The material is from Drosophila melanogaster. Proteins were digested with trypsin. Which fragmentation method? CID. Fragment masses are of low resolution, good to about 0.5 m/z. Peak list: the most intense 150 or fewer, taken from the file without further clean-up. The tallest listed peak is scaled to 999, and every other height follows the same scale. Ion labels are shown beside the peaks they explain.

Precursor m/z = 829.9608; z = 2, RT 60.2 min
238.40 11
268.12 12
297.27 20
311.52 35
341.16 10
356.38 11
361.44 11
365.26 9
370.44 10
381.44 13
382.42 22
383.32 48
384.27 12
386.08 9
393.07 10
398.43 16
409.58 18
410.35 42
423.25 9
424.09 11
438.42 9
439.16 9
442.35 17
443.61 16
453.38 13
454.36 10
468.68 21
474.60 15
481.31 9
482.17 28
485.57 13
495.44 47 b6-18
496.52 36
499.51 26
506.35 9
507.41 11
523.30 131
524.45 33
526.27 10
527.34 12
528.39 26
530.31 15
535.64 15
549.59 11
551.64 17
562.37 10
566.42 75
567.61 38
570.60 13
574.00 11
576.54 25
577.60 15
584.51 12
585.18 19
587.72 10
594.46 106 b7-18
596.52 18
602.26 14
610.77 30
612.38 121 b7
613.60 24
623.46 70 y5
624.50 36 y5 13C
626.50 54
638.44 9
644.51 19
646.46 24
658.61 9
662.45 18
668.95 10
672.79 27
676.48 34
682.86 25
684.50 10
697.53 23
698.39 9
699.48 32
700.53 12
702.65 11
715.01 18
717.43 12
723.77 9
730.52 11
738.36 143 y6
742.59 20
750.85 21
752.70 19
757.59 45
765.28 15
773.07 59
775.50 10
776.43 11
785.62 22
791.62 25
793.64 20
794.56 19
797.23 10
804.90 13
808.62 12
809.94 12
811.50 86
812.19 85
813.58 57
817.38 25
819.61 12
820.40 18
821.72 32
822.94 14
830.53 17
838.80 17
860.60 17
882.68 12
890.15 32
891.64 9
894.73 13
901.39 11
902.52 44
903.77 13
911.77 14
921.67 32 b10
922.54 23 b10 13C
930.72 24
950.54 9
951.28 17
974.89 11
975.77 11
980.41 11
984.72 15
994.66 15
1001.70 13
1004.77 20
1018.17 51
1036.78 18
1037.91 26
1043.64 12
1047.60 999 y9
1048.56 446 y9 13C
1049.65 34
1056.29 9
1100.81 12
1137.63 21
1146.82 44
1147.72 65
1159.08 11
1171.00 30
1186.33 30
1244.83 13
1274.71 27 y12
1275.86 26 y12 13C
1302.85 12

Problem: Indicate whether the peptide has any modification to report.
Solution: No, none.

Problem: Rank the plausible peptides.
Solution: IASLGAVPLVDPSYTR
Estimated confidence: 0.99

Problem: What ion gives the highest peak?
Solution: m/z 1047.60 is due to y9, that is, the last 9 residues (PLVDPSYTR), charge 1+.

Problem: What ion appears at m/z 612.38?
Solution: That peak, m/z 612.38, is b7: the first 7 residues (IASLGAV), charge 1+.

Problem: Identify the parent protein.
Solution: Structural maintenance of chromosomes protein (SMC3, Q24098), residues 974 to 989; it is shared, with other genes numbering 2.

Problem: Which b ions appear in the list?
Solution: b7 and b10.